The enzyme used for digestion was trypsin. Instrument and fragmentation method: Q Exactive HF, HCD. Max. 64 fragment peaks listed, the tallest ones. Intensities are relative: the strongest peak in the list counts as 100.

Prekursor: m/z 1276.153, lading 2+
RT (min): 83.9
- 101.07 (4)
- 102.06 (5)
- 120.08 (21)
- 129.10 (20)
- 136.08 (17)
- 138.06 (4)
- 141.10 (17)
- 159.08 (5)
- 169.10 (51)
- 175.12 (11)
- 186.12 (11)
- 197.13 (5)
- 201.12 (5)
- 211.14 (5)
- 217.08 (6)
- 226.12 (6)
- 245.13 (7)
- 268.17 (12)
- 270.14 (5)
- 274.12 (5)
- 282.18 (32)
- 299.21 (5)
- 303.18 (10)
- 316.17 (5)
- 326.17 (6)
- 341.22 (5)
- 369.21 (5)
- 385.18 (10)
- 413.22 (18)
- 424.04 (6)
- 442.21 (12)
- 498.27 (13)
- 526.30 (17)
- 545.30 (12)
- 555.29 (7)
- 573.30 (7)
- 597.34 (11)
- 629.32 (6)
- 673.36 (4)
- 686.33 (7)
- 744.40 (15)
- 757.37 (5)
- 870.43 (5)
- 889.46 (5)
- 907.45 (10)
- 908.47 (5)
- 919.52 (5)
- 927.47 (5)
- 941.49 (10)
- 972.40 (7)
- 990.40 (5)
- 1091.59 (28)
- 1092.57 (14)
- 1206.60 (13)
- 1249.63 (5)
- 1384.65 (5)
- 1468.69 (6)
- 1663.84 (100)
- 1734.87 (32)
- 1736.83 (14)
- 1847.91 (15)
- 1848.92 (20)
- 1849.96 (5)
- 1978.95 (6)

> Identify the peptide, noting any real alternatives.
GSFPALMLAPVNFDALYAQELQR (very strong)

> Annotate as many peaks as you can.
- y1, 175.12
- y2, 303.18
- y4, 545.30
- y5, 673.36
- y6, 744.40
- y7, 907.45
- y9, 1091.59
- y10, 1206.60
- y14, 1663.84
- y15, 1734.87
- b6, 573.30
- y7-18, 889.46
- b3-18, 274.12
- b5-18, 442.21
- b6-18, 555.29
- b7-18, 686.33
- int(PA-28), 141.10
- int(PA), 169.10
- int(PV), 197.13
- int(LM), 245.13
- int(APV), 268.17
- int(PAL), 282.18
- int(ALM), 316.17
- int(PALM), 413.22
- int(PALML), 526.30
- int(PALMLA), 597.34
- immonium Q, 101.07
- immonium E, 102.06
- immonium F, 120.08
- immonium Y, 136.08

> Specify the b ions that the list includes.
b6.

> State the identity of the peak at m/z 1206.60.
m/z 1206.60 is labelled y10, which refers to the last 10 residues (DALYAQELQR), charge 1+.

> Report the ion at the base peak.
At m/z 1663.84 the ion is y14, which denotes the last 14 residues (PVNFDALYAQELQR), charge 1+.